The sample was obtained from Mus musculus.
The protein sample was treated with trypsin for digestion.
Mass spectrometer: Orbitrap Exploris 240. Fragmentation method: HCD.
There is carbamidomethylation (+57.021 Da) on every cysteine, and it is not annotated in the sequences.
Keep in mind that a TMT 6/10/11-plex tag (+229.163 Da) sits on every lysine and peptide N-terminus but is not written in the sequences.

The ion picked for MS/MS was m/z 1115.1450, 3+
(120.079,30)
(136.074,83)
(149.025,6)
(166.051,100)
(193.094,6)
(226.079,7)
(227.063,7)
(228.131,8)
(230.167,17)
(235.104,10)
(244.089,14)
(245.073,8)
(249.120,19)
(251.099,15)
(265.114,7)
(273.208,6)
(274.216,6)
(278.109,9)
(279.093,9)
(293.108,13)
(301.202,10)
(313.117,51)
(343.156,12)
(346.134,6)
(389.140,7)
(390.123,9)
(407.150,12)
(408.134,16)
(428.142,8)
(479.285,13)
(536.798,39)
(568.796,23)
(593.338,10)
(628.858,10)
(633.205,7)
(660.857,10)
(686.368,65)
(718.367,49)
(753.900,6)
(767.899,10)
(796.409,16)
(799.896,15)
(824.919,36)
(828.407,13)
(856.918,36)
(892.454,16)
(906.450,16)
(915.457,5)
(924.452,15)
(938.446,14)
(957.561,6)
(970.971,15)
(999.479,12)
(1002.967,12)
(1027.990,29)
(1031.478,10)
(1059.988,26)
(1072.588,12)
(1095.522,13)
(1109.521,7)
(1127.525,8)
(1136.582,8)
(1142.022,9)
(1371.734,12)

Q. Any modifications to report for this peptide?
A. Reportable modification: yes; oxidation on M3 and oxidation on M25.

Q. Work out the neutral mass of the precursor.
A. It comes to 3342.413 Da, via (m/z − 1.00728) × 3.

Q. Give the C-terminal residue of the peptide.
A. M, that is, methionine.

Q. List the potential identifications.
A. ATM[Oxidation]KDDLADYGGYEGGYVQDYEDFM[Oxidation] - 99%

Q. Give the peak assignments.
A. 166.051 (y1) | 313.117 (y2) | 428.142 (y3) | 301.202 (b1) | 1136.582 (b6) | 568.796 (b6 2+) | 660.857 (b8 2+) | 718.367 (b9 2+) | 799.896 (b10 2+) | 828.407 (b11 2+) | 856.918 (b12 2+) | 938.446 (b13 2+) | 1002.967 (b14 2+) | 1031.478 (b15 2+) | 1059.988 (b16 2+) | 249.120 (y2-CH4SO) | 957.561 (b5-CH4SO) | 1072.588 (b6-CH4SO) | 1371.734 (b9-CH4SO) | 273.208 (a1) | 227.063 (internal ED-H2O) | 228.131 (internal VQ) | 244.089 (internal QD) | 245.073 (internal ED) | 251.099 (internal DY-CO) | 265.114 (internal YE-CO) | 278.109 (internal YGG) | 279.093 (internal DY) | 293.108 (internal YE) | 343.156 (internal VQD) | 390.123 (internal DYE-H2O) | 407.150 (internal QDY) | 408.134 (internal DYE) | 120.079 (immonium F) | 136.074 (immonium Y) | 230.167 (cleaved tag)

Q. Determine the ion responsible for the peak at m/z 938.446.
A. The m/z 938.446 peak is b13 2+, meaning the first 13 residues (ATMKDDLADYGGY), charge 2+.

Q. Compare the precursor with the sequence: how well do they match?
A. Error -14.8 ppm vs. calculated m/z 1115.1615.

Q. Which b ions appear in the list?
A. b1, b6, b8, b9, b10, b11, b12, b13, b14, b15 and b16.

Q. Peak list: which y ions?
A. y1, y2 and y3.